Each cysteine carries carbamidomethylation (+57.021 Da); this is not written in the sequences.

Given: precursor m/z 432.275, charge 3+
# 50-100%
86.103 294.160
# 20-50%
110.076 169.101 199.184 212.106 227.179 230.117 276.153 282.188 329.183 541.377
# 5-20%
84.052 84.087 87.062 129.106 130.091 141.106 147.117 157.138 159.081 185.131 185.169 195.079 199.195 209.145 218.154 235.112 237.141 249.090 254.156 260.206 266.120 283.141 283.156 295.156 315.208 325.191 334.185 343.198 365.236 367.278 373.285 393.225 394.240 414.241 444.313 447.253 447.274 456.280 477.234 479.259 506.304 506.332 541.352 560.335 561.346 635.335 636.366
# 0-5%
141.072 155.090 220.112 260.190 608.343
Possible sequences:
#1 IILATGANPALIK - 99%
Chemical formula: C60H107N15O16 | Monoisotopic mass: 1293.8020 Da | Measured neutral mass: 1293.803 Da
Peak annotations:
129.106 → y1-18
130.091 → y1-17
147.117 → y1
199.184 → a2
227.179 → b2
260.190 → y2
373.285 → y3
444.313 → y4
541.377 → y5

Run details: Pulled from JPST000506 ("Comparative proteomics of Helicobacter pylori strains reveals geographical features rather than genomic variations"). The sample: organism: Helicobacter pylori. Peptides were produced with trypsin as the protease.